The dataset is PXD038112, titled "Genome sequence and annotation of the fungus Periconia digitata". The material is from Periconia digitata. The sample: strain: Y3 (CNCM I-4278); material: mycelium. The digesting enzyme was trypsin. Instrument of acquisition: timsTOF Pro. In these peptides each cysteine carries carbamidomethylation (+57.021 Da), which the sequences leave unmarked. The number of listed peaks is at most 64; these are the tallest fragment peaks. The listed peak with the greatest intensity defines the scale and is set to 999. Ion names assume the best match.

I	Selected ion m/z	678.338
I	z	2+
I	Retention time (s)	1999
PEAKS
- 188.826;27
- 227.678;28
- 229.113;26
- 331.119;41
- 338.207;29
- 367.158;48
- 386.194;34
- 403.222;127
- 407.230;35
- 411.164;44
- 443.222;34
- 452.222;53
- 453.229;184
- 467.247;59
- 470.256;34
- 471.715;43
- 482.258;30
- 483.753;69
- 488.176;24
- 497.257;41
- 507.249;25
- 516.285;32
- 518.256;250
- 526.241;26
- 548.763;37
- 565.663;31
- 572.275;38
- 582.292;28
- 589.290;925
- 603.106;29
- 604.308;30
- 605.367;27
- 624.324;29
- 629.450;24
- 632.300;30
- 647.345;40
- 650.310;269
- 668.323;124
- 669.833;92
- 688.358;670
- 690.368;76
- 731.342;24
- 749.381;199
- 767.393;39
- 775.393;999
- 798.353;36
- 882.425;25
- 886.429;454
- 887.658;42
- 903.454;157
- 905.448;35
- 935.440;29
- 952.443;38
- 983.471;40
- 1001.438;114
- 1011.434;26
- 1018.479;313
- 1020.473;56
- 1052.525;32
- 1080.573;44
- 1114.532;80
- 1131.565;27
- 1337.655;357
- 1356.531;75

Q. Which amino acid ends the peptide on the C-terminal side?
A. Arginine, i.e. R.

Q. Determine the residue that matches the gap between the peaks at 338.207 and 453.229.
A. The peaks are 115.022 apart, matching aspartate (D) with residue mass 115.027.

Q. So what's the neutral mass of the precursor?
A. Using (m/z − 1.00728) × 2, the mass is 1354.661 Da.

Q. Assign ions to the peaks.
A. y4 at 518.256, y5 +A at 589.290, y6 +V at 688.358, y7 +S at 775.393, y8 +Q at 903.454, y9 +D at 1018.479, y10 +L at 1131.565, b3 +(-17.03)-QIL at 338.207, b4 +D at 453.229, b6 +QS at 668.323, b7 +V at 767.393, b10 +ADV at 1052.525, y8-NH3 at 886.429, y8-H2O++ at 443.222, y10-NH3 at 1114.532, b6-H2O at 650.310, b7-H2O at 749.381, b9-H2O at 935.440, precursor-NH3++ at 669.833

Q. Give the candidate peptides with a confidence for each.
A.
* (-17.03)-QILDQSVADVER [99%]

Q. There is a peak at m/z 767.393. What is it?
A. m/z 767.393 is b7: the first 7 residues (QILDQSV), charge 1+.

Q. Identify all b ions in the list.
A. b3, b4, b6, b7 and b10.